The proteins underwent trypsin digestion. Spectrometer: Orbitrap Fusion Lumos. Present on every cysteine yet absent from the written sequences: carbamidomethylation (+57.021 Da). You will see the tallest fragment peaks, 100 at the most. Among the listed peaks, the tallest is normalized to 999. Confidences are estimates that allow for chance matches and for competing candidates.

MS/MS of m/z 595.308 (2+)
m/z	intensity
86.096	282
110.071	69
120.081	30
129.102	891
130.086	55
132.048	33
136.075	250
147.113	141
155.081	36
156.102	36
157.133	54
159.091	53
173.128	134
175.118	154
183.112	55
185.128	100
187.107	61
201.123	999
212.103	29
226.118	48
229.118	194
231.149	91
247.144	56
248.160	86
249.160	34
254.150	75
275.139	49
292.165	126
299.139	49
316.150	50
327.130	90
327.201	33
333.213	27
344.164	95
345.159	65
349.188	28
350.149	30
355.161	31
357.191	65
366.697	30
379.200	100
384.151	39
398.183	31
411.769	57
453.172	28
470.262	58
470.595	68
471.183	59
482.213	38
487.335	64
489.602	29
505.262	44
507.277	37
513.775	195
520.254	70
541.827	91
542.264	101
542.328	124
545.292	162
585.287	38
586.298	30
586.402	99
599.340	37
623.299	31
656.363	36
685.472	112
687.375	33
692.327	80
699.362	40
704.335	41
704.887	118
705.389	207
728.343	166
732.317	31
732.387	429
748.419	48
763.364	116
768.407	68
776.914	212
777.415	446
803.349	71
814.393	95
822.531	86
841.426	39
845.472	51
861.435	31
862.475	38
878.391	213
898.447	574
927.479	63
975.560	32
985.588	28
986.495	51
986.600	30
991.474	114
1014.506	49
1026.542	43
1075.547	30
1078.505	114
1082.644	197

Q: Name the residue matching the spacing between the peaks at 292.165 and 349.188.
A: Subtraction gives 57.023, which matches the residue mass of glycine (G) (57.021).

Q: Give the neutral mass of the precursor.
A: It comes to 1188.601 Da, via (m/z − 1.00728) × 2.

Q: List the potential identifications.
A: YKGIWYMTK (high)

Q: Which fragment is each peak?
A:
y1: 147.11
y2: 248.16
y3: 379.20
y4: 542.26
y5: 728.34
y6: 841.43
y7: 898.45
y8: 1026.54
y8 2+: 513.78
b2: 292.17
b3: 349.19
y1-H2O: 129.10
y1-NH3: 130.09
y8-NH3 2+: 505.26
b2-NH3: 275.14
prec-H2O 2+: 586.30
int GIW: 357.19
int GIWY: 520.25
imm(L/I): 86.10
imm(Y): 136.08
imm(W): 159.09
Looks chimeric with: DISGPNDPYHVVAIKR, 3+, precursor 594.32. Ions: y1 175.12, b2 229.12, b3 316.15, y4 487.34, y5 586.40, y6 685.47, y7 822.53, y8 985.59, y9 1082.64